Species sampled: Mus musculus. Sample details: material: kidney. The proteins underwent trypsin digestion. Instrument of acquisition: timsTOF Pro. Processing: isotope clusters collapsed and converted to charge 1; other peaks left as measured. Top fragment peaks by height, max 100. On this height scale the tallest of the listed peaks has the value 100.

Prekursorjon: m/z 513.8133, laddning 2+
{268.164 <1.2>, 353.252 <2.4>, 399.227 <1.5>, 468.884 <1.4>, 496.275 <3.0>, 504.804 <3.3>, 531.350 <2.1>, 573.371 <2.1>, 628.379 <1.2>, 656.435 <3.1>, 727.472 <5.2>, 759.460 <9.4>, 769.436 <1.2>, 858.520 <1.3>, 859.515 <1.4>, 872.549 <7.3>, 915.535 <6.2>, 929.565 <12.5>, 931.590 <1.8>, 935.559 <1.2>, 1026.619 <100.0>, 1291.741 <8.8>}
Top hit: PGLLDLK(hib)GK
Assignment confidence: medium
Competing matches: PGLLDLKGK(hib) (very low)
Localization is not certain.
From protein: Acyl-CoA-binding protein (Dbi, P31786); Residues: 45-53; Taxon: Mus musculus; Observed mass: 1025.612 Da
What each peak is under the best match: 531.350: y4, 759.460: y6, 872.549: y7, 929.565: y8, 268.164: b3, 496.275: b5, 504.804: precursor-18^2+, 1026.619: precursor